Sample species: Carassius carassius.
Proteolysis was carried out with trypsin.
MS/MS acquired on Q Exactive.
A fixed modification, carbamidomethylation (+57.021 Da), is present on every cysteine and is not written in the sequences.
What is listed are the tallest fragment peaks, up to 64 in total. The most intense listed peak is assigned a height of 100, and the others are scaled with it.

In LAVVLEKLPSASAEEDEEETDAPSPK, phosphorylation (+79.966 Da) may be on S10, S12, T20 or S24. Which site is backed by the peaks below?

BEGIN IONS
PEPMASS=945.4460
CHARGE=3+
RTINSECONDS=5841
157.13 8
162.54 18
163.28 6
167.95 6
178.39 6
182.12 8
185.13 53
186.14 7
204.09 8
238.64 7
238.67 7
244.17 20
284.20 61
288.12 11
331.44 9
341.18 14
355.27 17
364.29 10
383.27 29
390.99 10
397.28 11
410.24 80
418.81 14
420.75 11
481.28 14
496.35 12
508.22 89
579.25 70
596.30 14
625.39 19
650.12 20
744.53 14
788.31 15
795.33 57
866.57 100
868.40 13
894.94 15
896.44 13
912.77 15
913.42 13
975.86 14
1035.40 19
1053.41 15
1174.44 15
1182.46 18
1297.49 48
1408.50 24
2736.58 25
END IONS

Ion(s) y4 at 508.22 and y5 at 579.25: match for S24, no match for T20. The ion evidence from y4 at 508.22, y5 at 579.25 and y7 at 795.33 matches a modified S24 and not a modification on S12. Fits S24, not S10: y4 at 508.22, y5 at 579.25 and y7 at 795.33. The peptide is LAVVLEKLPSASAEEDEEETDAPS(ph)PK, with the modification on S24.

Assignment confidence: 99%
Fragment assignments: 157.13 [a2], 185.13 [b2], 244.17 [y2], 284.20 [b3], 288.12 [int SAE], 355.27 [a4], 383.27 [b4], 410.24 [y4-H3PO4], 481.28 [y5-H3PO4], 496.35 [b5], 508.22 [y4], 579.25 [y5], 596.30 [y6-H3PO4], 625.39 [b6], 795.33 [y7], 866.57 [b8], 1035.40 [y9-H2O], 1053.41 [y9], 1182.46 [y10], 1297.49 [y11]